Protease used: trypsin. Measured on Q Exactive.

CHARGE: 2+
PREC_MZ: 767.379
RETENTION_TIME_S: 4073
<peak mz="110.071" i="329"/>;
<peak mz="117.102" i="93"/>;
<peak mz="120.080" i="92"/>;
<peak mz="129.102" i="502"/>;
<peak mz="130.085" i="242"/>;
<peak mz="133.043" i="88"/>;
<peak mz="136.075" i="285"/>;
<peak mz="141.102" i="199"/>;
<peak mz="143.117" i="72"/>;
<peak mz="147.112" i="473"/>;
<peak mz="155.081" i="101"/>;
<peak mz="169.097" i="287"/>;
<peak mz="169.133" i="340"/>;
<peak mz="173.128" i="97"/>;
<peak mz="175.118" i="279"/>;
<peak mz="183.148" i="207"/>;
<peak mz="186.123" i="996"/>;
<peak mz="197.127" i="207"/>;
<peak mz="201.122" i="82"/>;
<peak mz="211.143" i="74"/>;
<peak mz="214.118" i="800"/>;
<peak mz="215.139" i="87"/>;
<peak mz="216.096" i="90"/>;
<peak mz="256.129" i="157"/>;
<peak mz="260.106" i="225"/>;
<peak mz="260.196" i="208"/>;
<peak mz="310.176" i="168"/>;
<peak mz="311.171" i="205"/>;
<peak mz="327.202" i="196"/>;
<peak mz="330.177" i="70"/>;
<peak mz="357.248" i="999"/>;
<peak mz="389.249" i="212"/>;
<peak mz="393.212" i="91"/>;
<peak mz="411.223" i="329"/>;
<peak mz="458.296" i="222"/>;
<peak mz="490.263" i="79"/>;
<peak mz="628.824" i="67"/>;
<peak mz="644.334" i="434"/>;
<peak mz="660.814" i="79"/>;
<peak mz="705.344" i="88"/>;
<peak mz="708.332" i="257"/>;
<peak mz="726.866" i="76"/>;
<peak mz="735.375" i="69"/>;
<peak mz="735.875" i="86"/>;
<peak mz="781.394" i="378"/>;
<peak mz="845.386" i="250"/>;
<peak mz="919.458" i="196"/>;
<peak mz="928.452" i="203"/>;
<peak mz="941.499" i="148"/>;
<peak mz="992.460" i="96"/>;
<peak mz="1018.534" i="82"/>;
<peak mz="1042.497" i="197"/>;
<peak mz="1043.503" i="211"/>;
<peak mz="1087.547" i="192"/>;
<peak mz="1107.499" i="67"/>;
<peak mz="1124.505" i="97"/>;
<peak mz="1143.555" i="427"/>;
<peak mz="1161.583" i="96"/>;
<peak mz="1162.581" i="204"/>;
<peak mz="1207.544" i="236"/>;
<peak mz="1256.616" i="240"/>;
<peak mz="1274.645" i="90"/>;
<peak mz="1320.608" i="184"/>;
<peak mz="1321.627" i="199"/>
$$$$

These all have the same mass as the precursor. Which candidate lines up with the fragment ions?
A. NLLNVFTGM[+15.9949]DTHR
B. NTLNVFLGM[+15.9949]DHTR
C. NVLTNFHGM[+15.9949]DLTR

NVLTNFHGM[+15.9949]DLTR, option C. The number of matched b and y ions is 1 for A, 4 for B and 9 for C.

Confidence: 0.99
Annotation:
  175.118 y1
  389.249 y3
  708.332 y6
  845.386 y7
  992.460 y8
  1207.544 y10
  660.814 y11^2+
  214.118 b2
  327.202 b3
  644.334 y6-CH4SO
  781.394 y7-CH4SO
  1042.497 y9-CH4SO
  1143.555 y10-CH4SO
  628.824 y11-CH4SO^2+
  310.176 b3-NH3
  411.223 b4-NH3
  186.123 a2
  735.375 parent-CH4SO^2+
  110.071 imm. H
  120.080 imm. F
  735.875 parent-CH4SO^2+ 13C
  1043.503 y9-CH4SO 13C